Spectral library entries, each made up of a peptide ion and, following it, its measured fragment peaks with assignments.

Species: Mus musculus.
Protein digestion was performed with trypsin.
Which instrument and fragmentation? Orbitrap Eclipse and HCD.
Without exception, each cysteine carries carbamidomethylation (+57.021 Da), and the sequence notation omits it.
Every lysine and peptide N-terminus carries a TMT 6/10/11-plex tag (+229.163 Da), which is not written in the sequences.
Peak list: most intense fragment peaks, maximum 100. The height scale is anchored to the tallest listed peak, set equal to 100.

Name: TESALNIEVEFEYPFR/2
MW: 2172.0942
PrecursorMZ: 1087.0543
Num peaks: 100
110.0713 10
115.0866 4
116.0706 3
120.0807 17 Imm-F
136.0757 12 Imm-Y
158.0924 8 y1-17
173.1495 11
175.1188 33 y1
175.1561 4
176.1595 8
181.5696 5
181.5764 16
183.1126 4
186.1528 9
188.1595 8
190.0974 5
200.1392 7 LN-28 internal
201.1232 4 EV-28 internal
211.1076 3 EV-18 internal
215.1393 3 IE-28 internal
217.1333 20 PF-28 internal
228.1341 11 LN internal
229.1181 9 EV internal
230.1700 100 cleaved tag
231.1126 3
233.1283 5 YP-28 internal
243.1337 7 IE internal
245.1283 12 PF internal
248.1806 8
249.1233 6 EF-28 internal
255.1450 3
259.1075 3 EF-18 internal
259.1964 4
261.1234 5 YP internal
262.1549 7
270.1081 3
273.2122 3
277.1182 9 EF internal
287.1916 8
299.1711 3 ALN internal
301.2440 3
303.2228 20 a1
305.1606 14 y2-17
331.2177 26 b1
340.1501 5 EVE-18 internal
343.2543 5
357.1771 7 NIE internal
358.1608 6 EVE internal
359.2088 6
376.2757 17
402.2134 37 y3-17
416.2346 3
419.2400 23 y3
423.2321 4
430.2861 3
432.2655 16 a2
460.2603 33 b2
473.3291 3
479.7744 4
519.2974 14 a3
522.2706 3
529.2810 4 b3-18
547.2921 38 b3
565.2770 10 y4-17
572.3239 4
582.3031 39 y4
590.3345 17 a4
600.3181 6 b4-18
602.3526 3
618.3292 43 b4
703.4178 7 a5
711.3465 4 y5
713.4395 4
731.4135 27 b5
817.4619 5 a6
828.4396 3
845.4557 46 b6
858.4136 18 y6
930.5458 3 a7
958.5408 11 b7
987.4561 4 y7
988.4589 5
1044.6244 4
1186.6515 3 b9
1187.6542 6
1215.5677 4 y9
1216.5686 9
1315.6904 6 b10
1316.6973 6 b10 isotope
1328.6517 3 y10
1329.6516 8
1425.6726 3 y11-17
1426.6683 6
1443.6951 11
1555.7739 3 y12
1556.7770 8
1627.8136 8
1714.8474 12
1843.8907 4
1944.9409 4
Confidence: 0.99

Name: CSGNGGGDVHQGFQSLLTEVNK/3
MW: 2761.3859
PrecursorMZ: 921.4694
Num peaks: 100
110.0712 60 Imm-H
120.0807 9 Imm-F
136.0756 6
155.0926 6
158.0924 2 QG-28 internal
166.0609 3
173.1494 5
175.1187 7
175.1560 2
176.1594 4
179.0813 2
181.5723 8
186.0869 3 QG internal
186.1527 6
188.1593 6
197.1282 2 LT-18 internal
198.0872 3 QS-18 internal
201.1231 3 SL internal
209.1395 2 VH-28 internal
215.1388 3 LT internal
216.0976 3 QS internal
229.1665 4
230.1699 84 cleaved tag
231.0973 2 TE internal
237.1342 6 VH internal
247.1965 3
248.1140 2
248.1805 18
249.0979 3
266.1245 10 HQ internal
273.2122 5
276.1344 2 FQ internal
288.1086 2
301.2070 3
305.1352 2
311.1709 2 QSL-18 internal
313.2435 3
315.2590 3
316.1286 2
329.1816 2 QSL internal
330.2701 2
333.1555 5 QGF internal
343.2539 4
344.1937 3
345.1969 5
353.1625 3
362.2058 9 a1
365.1931 2 VHQ internal
376.2755 27 y1
390.2007 15 b1
449.2375 3 a2
473.2912 2 y2-17
477.2321 6 b2
480.2648 2
489.3595 3
490.3184 19 y2
534.2538 4 b3
551.2803 2
553.2624 2
572.2656 2
585.7615 6 b10(2+)
589.3867 13 y3
594.2741 6
620.3022 3 a4
648.2968 10 b4
649.7910 5 b11(2+)
650.2919 6 b11(2+) isotope
664.2729 2
669.7901 2 b12-17(2+)
672.4386 3
678.3011 6 b12(2+)
705.3174 5 b5
718.4287 7 y4
729.8254 2
737.8386 2
752.3386 3
762.3398 4 b6
802.3349 2 b7-17
819.3610 4 b7
819.4764 14 y5
823.3953 2
824.3989 2
836.3885 3
850.8757 2
862.4037 6
916.3771 3 b8-18
917.3621 7 b8-17
932.5603 9 y6
933.3864 2
934.3874 100 b8
954.4354 2
955.4371 2
1005.4607 7 a9
1033.4556 28 b9
1045.6442 3 y7
1110.4972 2
1132.6744 5 y8
1142.5205 3 a10
1170.5154 4 b10
1171.4716 2
Confidence: 0.99

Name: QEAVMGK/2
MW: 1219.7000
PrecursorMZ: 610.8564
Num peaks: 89
110.0713 12
120.0807 1
136.0757 2
155.1176 1
159.0885 1
160.0919 2
173.1494 7
175.1188 3
175.1563 3
176.1595 6
181.5738 4
186.1527 8
188.1594 11
200.1029 1
219.1463 1
221.1597 1
222.1567 1
226.1386 1
229.1665 2
229.1859 1
230.1699 100 cleaved tag
239.1139 1
244.0926 1
246.1651 1
247.1963 4
248.1805 9
258.1079 1
273.2122 5
275.1911 1
287.1919 1
289.2073 2
301.2071 2
301.2435 4
313.2072 1
313.2428 1
315.2591 6
316.2179 2
317.2022 3
317.2385 5
329.2379 2
330.2335 7 a1
330.2701 1
331.2172 1
343.2539 5
344.2128 3
345.1968 3
358.2283 9 b1
359.2123 2 y5-17(2+)
372.2803 1
376.2753 21 y1
384.2433 1
400.2754 2
416.7188 1
430.2856 1
432.2649 1
433.2967 8 y2
443.3170 2
445.2601 2
447.3124 2
459.2759 4 a2
466.2516 1
473.2551 5
477.3224 3
487.2706 12 b2
491.3022 1
515.3018 17
530.3133 4 a3
558.3076 12 b3
558.3438 2
564.3373 5 y3
586.3387 8
629.3810 5 a4
635.3911 2
657.3755 8 b4
657.4125 1
663.4048 3 y4
685.4065 2
706.4280 5
734.4413 2 y5
744.4080 2
788.4180 2 b5
845.4429 1 b6
863.4792 1 y6
878.4728 2
991.5470 2
1045.5637 1
1062.5901 3
1063.5868 5
1065.6007 4
Confidence: 0.99

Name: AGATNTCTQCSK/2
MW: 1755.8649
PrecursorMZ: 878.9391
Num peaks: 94
110.0713 3
133.0429 3 Imm-C(cam)
155.1259 1
156.1228 2
158.1360 1
159.1331 1
173.1493 4
175.1560 3
176.1594 4
181.5750 6
186.1527 9
188.1594 13
198.0869 1 TN-18 internal
212.1025 2 TQ-18 internal
216.0977 3 TN internal
229.1663 2
229.1861 1
230.1133 3 TQ internal
230.1699 100 cleaved tag
244.0746 1 TC-18 internal
248.1805 11
254.1138 1
262.0854 3 TC internal
273.2122 18 a1
281.1241 2
282.1082 1
299.1346 2 TNT-18 internal
301.2071 22 b1
313.2432 1
317.1451 1 TNT internal
326.1458 1
330.2337 5 a2
331.2534 1
345.1222 1
358.2284 24 b2
368.1555 1
372.1331 2 CTQ-18 internal
376.1277 1 NTC internal
376.2754 17 y1
390.1425 1 CTQ internal
394.1754 1
401.2706 17 a3
414.2909 2
429.2654 19 b3
463.3073 11 y2
466.2108 1
477.1757 1 TNTC internal
486.2868 4
502.3182 6 a4
512.3027 2 b4-18
530.3128 10 b4
532.3762 2
543.3334 3
599.3344 1
616.3617 4 a5
623.3377 14 y3
626.3441 2 b5-18
644.3556 18 b5
680.3937 2
701.3762 2
701.4152 1
717.4081 5 a6
727.3918 2 b6-18
734.3693 4 y4-17
745.4033 7 b6
751.3958 6 y4
762.4302 1
852.4427 6 y5
859.4303 1
887.4221 1 b7-18
888.4069 1 b7-17
905.4329 5 b7
962.4550 2
978.4844 3 a8
988.4677 2 b8-18
1006.4805 4 b8
1012.4730 5 y6
1023.5077 2
1052.0424 1
1095.5165 1 y7-18
1106.5441 2 a9
1113.5210 3 y7
1134.5387 2 b9
1227.5636 2 y8
1266.5714 2 a10
1294.5731 2 b10
1328.6060 2 y9
1353.6068 1
1456.6693 2 y11
1527.7035 2
1598.7371 1
1599.7391 3
1601.7443 2
1602.7507 3
Confidence: 0.99